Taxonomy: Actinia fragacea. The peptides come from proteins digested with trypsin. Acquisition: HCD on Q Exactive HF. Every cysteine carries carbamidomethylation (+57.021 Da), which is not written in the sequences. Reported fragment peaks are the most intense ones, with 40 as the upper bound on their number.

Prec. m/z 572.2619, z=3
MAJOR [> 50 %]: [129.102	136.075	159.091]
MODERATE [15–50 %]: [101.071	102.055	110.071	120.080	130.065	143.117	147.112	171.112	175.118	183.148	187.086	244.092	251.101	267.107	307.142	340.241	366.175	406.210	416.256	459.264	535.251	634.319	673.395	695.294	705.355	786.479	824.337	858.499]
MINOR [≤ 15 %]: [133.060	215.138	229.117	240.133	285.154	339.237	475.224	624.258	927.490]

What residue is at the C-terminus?
It is lysine (K).

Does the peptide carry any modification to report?
No reportable modification.

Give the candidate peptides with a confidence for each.
1) EHVEEAEWAVEVCK, 99%

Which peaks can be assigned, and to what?
102.06 (a1+); 110.07 (imm H); 129.10 (y1-H2O+); 143.12 (int AV-CO); 147.11 (y1+); 159.09 (imm W); 171.11 (int AV); 229.12 (int VE); 267.11 (b2+); 307.14 (y2+); 366.18 (b3+); 406.21 (y3+); 535.25 (y4+); 624.26 (b5+); 634.32 (y5+); 695.29 (b6+); 705.36 (y6+); 824.34 (b7+)

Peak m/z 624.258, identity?
You are looking at b5+ at m/z 624.258, which corresponds to the first 5 residues (EHVEE), charge 1+.

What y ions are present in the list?
y1, y2, y3, y4, y5 and y6.

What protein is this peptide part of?
Betaine--homocysteine S-methyltransferase 1-like (LOC116294619, A0A6P8HSE7, Actinia tenebrosa), residues 156 to 169.

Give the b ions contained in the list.
b2, b3, b5, b6 and b7.